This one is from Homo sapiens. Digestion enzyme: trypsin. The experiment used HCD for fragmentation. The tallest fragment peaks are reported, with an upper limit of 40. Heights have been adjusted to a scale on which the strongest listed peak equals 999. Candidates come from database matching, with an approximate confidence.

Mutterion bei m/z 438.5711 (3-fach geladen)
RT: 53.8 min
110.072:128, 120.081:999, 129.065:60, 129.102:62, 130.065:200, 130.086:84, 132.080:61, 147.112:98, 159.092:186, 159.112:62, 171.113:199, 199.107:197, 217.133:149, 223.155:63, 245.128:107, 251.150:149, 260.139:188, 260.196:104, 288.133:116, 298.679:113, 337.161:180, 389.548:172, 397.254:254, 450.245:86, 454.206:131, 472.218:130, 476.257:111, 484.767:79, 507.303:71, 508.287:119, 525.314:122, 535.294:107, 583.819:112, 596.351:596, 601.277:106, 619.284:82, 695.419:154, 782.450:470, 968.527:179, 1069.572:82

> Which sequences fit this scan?
FPTWSVAQHLK
Estimated confidence: confident
Not ruled out: nothing close

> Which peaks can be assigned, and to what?
* 147.112 = y1
* 260.196 = y2
* 397.254 = y3
* 525.314 = y4
* 596.351 = y5
* 298.679 = y5 2+
* 695.419 = y6
* 782.450 = y7
* 968.527 = y8
* 484.767 = y8 2+
* 1069.572 = y9
* 535.294 = y9 2+
* 583.819 = y10 2+
* 389.548 = y10 3+
* 245.128 = b2
* 619.284 = b5
* 129.102 = y1-H2O
* 130.086 = y1-NH3
* 507.303 = y4-H2O
* 508.287 = y4-NH3
* 476.257 = y8-NH3 2+
* 601.277 = b5-H2O
* 217.133 = a2
* 171.113 = int. VA
* 199.107 = int. PT
* 223.155 = int. HL-CO
* 251.150 = int. HL
* 260.139 = int. TW-CO
* 288.133 = int. TW
* 337.161 = int. AQH
* 450.245 = int. AQHL
* 472.218 = int. PTWS
* 110.072 = imm H
* 120.081 = imm F
* 159.092 = imm W